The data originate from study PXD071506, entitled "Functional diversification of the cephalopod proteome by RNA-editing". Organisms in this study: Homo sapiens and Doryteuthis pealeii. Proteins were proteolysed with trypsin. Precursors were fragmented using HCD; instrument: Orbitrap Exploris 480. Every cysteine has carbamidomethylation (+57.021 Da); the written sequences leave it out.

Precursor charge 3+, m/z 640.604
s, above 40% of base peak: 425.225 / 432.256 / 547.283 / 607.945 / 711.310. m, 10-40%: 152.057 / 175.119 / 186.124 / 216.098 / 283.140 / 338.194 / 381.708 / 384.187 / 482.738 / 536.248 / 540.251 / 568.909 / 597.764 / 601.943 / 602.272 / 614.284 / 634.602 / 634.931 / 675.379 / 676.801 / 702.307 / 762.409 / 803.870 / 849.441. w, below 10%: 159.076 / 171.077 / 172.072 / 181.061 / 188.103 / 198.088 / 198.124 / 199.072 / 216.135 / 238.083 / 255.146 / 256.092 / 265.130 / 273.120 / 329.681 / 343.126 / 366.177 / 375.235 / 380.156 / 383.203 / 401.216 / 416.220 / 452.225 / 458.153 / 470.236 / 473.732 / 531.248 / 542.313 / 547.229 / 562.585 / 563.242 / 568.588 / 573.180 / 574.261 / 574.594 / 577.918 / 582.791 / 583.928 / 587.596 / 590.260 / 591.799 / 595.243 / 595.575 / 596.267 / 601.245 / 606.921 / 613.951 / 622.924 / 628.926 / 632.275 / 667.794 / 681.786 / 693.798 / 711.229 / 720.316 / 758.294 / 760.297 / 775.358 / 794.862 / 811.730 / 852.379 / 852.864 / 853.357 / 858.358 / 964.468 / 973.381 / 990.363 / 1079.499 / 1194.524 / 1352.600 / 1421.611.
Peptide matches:
#1 TNGKSAS(+79.97)DDDSSKDGTVR - 70%
#2 TNGKS(+79.97)ASDDDSSKDGTVR - 30%
Protein match: Neurofilament protein (NF220, Q25388) | Precursor neutral mass: 1918.790 Da
Ions assigned (top candidate):
internal-SA 159.076
internal-NG 172.072
y1 175.119
internal-GK 186.124
a2 188.103
b2-18 198.088
internal-KS-18 198.124
b2-17 199.072
b2 216.098
internal-KS 216.135
b3-17 256.092
b3 273.120
y6-17(2+) 329.681
y6(2+) 338.194
y3 375.235
y7(2+) 381.708
b4-18 383.203
b4-17 384.187
b4 401.216
y8-18(2+) 416.220
y8(2+) 425.225
y4 432.256
b5-18 470.236
y9-18(2+) 473.732
y9(2+) 482.738
y10-18(2+) 531.248
y10(2+) 540.251
y5 547.283
y16(3+) 568.909
y11(2+) 597.764
y17(3+) 606.921
parent-98(3+) 607.945
y12-98(2+) 632.275
parent-18(3+) 634.602
parent-17(3+) 634.931
y13-98(2+) 667.794
y6 675.379
y14-98(2+) 711.310
y14(2+) 760.297
y7 762.409
y15-98(2+) 775.358
y16-98(2+) 803.870
y8 849.441
y16(2+) 852.864
b9-98 858.358
y9 964.468
b10-98 973.381
y10 1079.499
y11 1194.524
y14-98 1421.611